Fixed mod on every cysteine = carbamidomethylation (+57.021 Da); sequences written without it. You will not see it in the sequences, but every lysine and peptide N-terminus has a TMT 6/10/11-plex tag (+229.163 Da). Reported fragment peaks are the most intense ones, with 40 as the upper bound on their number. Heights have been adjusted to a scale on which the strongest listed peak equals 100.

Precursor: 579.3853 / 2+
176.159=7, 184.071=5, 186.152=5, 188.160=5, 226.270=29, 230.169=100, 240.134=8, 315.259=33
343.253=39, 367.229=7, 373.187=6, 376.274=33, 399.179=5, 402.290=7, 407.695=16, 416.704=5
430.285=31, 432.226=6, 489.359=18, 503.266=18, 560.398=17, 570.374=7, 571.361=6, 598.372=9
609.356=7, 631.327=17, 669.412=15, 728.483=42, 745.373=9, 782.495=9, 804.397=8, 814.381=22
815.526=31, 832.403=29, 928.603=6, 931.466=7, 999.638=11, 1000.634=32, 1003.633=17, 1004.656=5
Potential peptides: {"ISPAALK": "99%"}
PTMs: only the fixed ones; Elemental formula: C48[13C]8H98N10[15N]2O13; Theoretical neutral mass: 1156.7585 Da; Precursor mass error: -2.2 ppm; Bond coverage: 5 of 6; From protein: Pyrroline-5-carboxylate reductase 2 (PYCR2, Q96C36); Position in protein: 277-283; Residues whose order the peaks leave open: P3-A4
Fragment matches: 230.169 is cleaved tag, 240.134 is int. PAA, 315.259 is a1, 343.253 is b1, 376.274 is y1, 402.290 is a2, 430.285 is b2, 489.359 is y2, 560.398 is y3, 570.374 is precursor-H2O^2, 598.372 is b4, 669.412 is b5, 728.483 is y5, 782.495 is b6

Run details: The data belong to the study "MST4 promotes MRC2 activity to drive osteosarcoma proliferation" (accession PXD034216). The sample comes from Homo sapiens. Conditions of this sample: strain: SaOS-2; material: osteosarcoma cells; tmt mix: MST4 overexpression and empty vector control, three replicates each. The digestion used trypsin. Peptides were fragmented with HCD and the spectra were recorded on Orbitrap Fusion.